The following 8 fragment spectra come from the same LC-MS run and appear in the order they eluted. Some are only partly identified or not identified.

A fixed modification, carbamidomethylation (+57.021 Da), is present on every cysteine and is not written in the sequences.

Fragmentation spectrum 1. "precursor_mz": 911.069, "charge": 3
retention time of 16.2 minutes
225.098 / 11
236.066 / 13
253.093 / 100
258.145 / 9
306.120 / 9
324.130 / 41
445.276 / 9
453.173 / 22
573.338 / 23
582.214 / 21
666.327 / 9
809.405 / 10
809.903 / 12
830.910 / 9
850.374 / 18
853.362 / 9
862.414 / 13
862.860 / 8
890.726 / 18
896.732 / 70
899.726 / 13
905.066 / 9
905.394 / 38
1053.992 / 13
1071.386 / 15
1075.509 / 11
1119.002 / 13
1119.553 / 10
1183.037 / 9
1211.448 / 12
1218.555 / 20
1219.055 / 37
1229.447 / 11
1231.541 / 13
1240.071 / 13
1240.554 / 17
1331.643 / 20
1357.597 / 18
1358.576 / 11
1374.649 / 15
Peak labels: 225.098 = a(2), 253.093 = b(2), 258.145 = y(2)-NH3, 306.120 = b(3)-H2O, 324.130 = b(3), 445.276 = y(4), 453.173 = b(4), 573.338 = y(5), 582.214 = b(5), 666.327 = y(12)(2+), 830.910 = y(15)(2+), 905.066 = precursor-H2O(3+), 905.394 = precursor-NH3(3+), 1071.386 = b(10), 1119.553 = y(10), 1211.448 = b(12)-H2O, 1229.447 = b(12), 1231.541 = y(23)-NH3(2+), 1331.643 = y(12)
Rank 1: DHAEEGTSEDGTK(+43.01)PDEKSSDQGLQK
How sure: 85%
Mods: carbamylation on K13
Intensity explained: 52%

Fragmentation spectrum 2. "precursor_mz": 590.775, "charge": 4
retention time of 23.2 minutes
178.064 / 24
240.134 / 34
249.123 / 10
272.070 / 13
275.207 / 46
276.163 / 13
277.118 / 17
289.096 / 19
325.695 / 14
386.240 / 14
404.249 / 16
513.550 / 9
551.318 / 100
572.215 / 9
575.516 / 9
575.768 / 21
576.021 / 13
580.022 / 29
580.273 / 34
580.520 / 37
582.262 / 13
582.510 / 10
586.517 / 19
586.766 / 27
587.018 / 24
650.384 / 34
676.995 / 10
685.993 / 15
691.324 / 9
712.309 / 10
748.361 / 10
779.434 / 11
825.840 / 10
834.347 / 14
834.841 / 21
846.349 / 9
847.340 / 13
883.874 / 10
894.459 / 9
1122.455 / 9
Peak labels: 249.123 = internal EF-CO, 275.207 = y(2), 276.163 = y(4)(2+), 277.118 = internal EF, 325.695 = y(5)(2+), 386.240 = y(3)-H2O, 404.249 = y(3), 551.318 = y(4), 572.215 = b(4)-NH3, 586.517 = precursor-NH3(4+), 586.766 = precursor-NH3(4+) 13C, 587.018 = precursor-NH3(4+) 13C2, 650.384 = y(5), 676.995 = y(16)(3+), 748.361 = y(12)(2+), 779.434 = y(6), 847.340 = b(6)-H2O, 894.459 = y(7)
Rank 1: (+43.01)-CQKEFEKDKDDDEVFEKK
How sure: 90%
Mods: carbamylation on the N-terminus
Intensity explained: 51%

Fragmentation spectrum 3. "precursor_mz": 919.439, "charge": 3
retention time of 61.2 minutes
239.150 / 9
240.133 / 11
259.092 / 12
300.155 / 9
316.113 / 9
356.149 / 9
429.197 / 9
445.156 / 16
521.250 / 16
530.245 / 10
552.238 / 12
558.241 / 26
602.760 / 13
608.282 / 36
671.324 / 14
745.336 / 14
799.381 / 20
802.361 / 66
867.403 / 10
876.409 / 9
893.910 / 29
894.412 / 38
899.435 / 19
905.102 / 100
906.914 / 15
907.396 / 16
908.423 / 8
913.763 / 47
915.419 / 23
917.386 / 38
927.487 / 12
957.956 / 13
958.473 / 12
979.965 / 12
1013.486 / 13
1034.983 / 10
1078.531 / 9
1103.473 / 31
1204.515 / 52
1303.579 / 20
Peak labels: 259.092 = internal EE, 300.155 = b(3), 316.113 = internal GEE, 429.197 = b(4), 445.156 = internal GEEE, 521.250 = y(5), 530.245 = a(5), 552.238 = y(10)(2+), 558.241 = b(5), 602.760 = y(11)(2+), 608.282 = y(6), 671.324 = b(6), 745.336 = y(7), 799.381 = b(7), 802.361 = y(8), 913.763 = precursor-NH3(3+), 915.419 = y(16)(2+), 917.386 = y(9), 927.487 = b(8), 1034.983 = y(18)-NH3(2+), 1103.473 = y(10), 1204.515 = y(11), 1303.579 = y(12)
Rank 1: IGEEEIQKPEEK(+43.01)VTWDGHSGSMAR
How sure: 60%
Alternatives: (+43.01)-IGEEEIQKPEEKVTWDGHSGSMAR (confidence 25%); IGEEEIQK(+43.01)PEEKVTWDGHSGSMAR (confidence 10%)

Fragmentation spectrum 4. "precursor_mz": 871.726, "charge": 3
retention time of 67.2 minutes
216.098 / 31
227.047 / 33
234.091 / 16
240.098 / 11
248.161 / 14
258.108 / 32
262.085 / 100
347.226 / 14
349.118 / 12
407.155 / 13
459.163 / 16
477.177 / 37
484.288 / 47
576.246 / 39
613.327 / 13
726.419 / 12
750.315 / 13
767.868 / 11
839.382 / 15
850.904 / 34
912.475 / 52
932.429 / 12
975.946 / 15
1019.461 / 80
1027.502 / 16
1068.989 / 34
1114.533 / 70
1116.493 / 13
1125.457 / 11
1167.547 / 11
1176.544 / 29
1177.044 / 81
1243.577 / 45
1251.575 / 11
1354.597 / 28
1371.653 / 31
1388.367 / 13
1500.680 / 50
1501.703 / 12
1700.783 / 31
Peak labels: 216.098 = internal SQ, 234.091 = a(2), 240.098 = internal EQ-H2O, 248.161 = y(2), 258.108 = internal EQ, 262.085 = b(2), 347.226 = y(3), 349.118 = b(3), 459.163 = b(4)-H2O, 477.177 = b(4), 484.288 = y(4), 576.246 = b(5), 613.327 = y(5), 726.419 = y(6), 750.315 = b(7), 850.904 = y(15)(2+), 912.475 = y(8), 932.429 = y(16)(2+), 975.946 = y(17)(2+), 1019.461 = y(18)(2+), 1027.502 = y(9), 1068.989 = y(19)(2+), 1114.533 = y(10), 1125.457 = b(20)-NH3(2+), 1167.547 = y(21)-H2O(2+), 1176.544 = y(21)(2+), 1243.577 = y(11), 1354.597 = y(12)-NH3, 1371.653 = y(12), 1500.680 = y(13), 1700.783 = y(15)
Rank 1: TCSQVSSYSLEQESN(+0.98)GEIEHVTK
How sure: 99%
Mods: deamidation on N15
Intensity explained: 82%

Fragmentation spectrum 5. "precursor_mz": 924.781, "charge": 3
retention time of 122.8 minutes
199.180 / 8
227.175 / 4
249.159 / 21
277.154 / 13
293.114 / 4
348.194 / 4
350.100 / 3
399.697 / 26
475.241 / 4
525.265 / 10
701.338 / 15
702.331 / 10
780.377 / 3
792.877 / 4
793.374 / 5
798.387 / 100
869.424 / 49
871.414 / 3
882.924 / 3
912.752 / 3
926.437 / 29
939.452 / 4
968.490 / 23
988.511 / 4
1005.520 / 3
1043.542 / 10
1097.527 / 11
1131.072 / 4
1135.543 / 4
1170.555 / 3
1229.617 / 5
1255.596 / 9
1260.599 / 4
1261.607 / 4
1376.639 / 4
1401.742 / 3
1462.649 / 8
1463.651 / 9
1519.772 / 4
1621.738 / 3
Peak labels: 293.114 = internal YE, 348.194 = internal LFS, 399.697 = y(6)(2+), 475.241 = y(3), 701.338 = y(5), 780.377 = y(6)-H2O, 798.387 = y(6), 869.424 = y(7), 968.490 = y(8), 988.511 = b(9)-NH3, 1005.520 = b(9), 1097.527 = y(9), 1260.599 = y(10), 1261.607 = y(10) 13C, 1462.649 = y(12), 1463.651 = y(12) 13C
Rank 1: (+43.01)-YLAKNSATLFSASDYEVAPPEYHR
How sure: 85%
Mods: carbamylation on the N-terminus
Intensity explained: 62%

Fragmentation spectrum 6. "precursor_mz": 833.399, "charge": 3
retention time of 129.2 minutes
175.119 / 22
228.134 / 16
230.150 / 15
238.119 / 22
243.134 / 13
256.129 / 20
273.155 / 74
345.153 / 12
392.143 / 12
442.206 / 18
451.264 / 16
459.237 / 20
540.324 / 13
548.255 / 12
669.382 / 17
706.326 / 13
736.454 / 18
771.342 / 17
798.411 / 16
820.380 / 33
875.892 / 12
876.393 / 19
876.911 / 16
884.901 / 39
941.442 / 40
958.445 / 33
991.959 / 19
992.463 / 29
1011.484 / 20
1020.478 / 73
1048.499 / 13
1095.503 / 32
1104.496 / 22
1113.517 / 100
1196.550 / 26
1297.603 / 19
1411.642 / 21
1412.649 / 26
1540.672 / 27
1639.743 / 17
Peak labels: 175.119 = y(1), 243.134 = internal IE, 256.129 = b(2)-NH3, 273.155 = b(2), 345.153 = internal WGT, 442.206 = b(3)-NH3, 451.264 = y(3), 459.237 = b(3), 548.255 = y(8)(2+), 706.326 = y(11)(2+), 798.411 = y(6), 820.380 = y(13)(2+), 875.892 = y(14)-H2O(2+), 876.393 = y(14)-NH3(2+), 884.901 = y(14)(2+), 941.442 = y(15)(2+), 958.445 = y(7), 991.959 = y(16)(2+), 992.463 = y(16)(2+) 13C, 1020.478 = y(17)(2+), 1095.503 = y(8), 1113.517 = y(18)(2+), 1196.550 = y(9), 1297.603 = y(10), 1411.642 = y(11), 1412.649 = y(11) 13C, 1540.672 = y(12), 1639.743 = y(13)
Rank 1: (+43.01)-TKWGTIEVENTTHCEFAYLR
How sure: 98%
Mods: carbamylation on the N-terminus
Intensity explained: 80%

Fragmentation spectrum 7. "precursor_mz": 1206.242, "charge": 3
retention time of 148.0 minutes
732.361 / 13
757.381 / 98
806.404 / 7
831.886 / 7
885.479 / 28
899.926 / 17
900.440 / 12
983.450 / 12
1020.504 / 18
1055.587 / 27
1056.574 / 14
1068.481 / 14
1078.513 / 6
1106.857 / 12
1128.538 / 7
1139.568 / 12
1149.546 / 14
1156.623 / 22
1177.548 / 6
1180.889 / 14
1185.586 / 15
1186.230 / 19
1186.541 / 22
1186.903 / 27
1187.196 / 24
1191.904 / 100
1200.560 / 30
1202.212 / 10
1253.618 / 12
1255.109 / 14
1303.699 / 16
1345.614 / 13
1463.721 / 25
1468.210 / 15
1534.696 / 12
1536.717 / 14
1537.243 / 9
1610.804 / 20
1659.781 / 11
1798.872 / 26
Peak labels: 732.361 = y(12)(2+), 757.381 = y(6), 885.479 = y(7), 899.926 = y(15)(2+), 983.450 = b(8), 1020.504 = y(17)(2+), 1055.587 = y(9), 1068.481 = b(18)-H2O(2+), 1128.538 = y(19)(2+), 1156.623 = y(10), 1200.560 = precursor-NH3(3+), 1253.618 = y(21)(2+), 1303.699 = y(11), 1463.721 = y(12), 1534.696 = b(26)-H2O(2+), 1610.804 = y(13), 1798.872 = y(15)
Rank 1: (+43.01)-KEGSTHNWQHITDQIGMFCFTGLKPEQVER
How sure: 90%
Mods: carbamylation on the N-terminus
Intensity explained: 50%

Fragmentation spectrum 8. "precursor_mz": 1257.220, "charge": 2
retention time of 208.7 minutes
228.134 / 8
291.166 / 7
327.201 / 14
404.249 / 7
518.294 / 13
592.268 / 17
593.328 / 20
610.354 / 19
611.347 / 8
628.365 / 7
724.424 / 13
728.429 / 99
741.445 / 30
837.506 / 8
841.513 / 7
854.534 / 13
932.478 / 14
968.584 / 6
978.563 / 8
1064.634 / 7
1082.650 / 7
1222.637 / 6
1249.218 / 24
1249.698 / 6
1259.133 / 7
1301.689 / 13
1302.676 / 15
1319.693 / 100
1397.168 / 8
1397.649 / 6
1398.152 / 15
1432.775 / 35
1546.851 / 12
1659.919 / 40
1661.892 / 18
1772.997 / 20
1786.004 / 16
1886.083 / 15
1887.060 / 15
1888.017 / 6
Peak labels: 228.134 = b(2), 291.166 = y(3), 327.201 = b(3), 404.249 = y(4), 518.294 = y(5), 592.268 = internal PEDHI, 610.354 = b(6)-H2O, 611.347 = b(6)-NH3, 628.365 = b(6), 724.424 = b(7)-NH3, 728.429 = y(7), 741.445 = b(7), 837.506 = b(8)-NH3, 841.513 = y(8), 854.534 = b(8), 968.584 = b(9), 978.563 = y(9), 1064.634 = b(10)-NH3, 1222.637 = y(11), 1301.689 = y(12)-H2O, 1302.676 = y(12)-NH3, 1319.693 = y(12), 1432.775 = y(13), 1659.919 = y(15), 1772.997 = y(16), 1786.004 = b(16), 1886.083 = y(17)
Rank 1: QVVSTLLINIIPEDHIPLNLSGK
How sure: 99%
Mods: none
Intensity explained: 78%

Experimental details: The biological source of the sample is Homo sapiens. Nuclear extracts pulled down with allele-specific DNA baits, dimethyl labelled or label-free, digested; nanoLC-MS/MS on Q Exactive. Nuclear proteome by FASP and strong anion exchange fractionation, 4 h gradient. Experimental condition: strain: LoVo. Digestion of the proteins employed trypsin. Dissociation method: HCD.